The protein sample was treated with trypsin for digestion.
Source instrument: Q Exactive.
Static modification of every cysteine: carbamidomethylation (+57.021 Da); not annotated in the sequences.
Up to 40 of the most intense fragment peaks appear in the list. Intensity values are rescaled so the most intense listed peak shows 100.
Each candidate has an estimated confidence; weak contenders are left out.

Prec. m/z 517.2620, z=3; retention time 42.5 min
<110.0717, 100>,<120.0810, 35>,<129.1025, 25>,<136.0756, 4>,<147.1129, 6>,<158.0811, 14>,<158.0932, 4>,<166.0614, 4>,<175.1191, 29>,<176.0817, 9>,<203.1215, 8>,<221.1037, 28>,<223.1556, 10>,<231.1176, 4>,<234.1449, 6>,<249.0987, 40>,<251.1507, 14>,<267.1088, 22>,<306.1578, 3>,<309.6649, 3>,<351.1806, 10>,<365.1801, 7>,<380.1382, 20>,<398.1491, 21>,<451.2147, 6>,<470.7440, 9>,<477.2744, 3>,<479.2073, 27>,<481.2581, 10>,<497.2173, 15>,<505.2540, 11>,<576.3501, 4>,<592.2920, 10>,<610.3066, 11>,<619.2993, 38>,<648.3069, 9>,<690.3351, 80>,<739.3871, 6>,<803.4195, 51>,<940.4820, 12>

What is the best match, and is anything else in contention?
{"EHMVLHLANAQMR": "99%"}

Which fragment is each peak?
- 110.0717: immonium H
- 158.0932: y1-NH3
- 175.1191: y1
- 203.1215: int. MV-CO
- 223.1556: int. LH-CO
- 231.1176: int. MV
- 249.0987: b2-H2O
- 251.1507: int. LH
- 267.1088: b2
- 306.1578: y2
- 365.1801: b6-H2O++
- 380.1382: b3-H2O
- 398.1491: b3
- 470.7440: y8++
- 479.2073: b4-H2O
- 481.2581: int. HMVL
- 497.2173: b4
- 505.2540: y4
- 592.2920: b5-H2O
- 610.3066: b5
- 619.2993: y5
- 690.3351: y6
- 803.4195: y7
- 940.4820: y8

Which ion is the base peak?
The ion immonium H accounts for m/z 110.0717: the immonium ion of histidine.

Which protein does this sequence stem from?
Callose synthase 12 (CALS12, Q9ZT82), residues 95 to 107 (not unique: other genes encoding it, 2).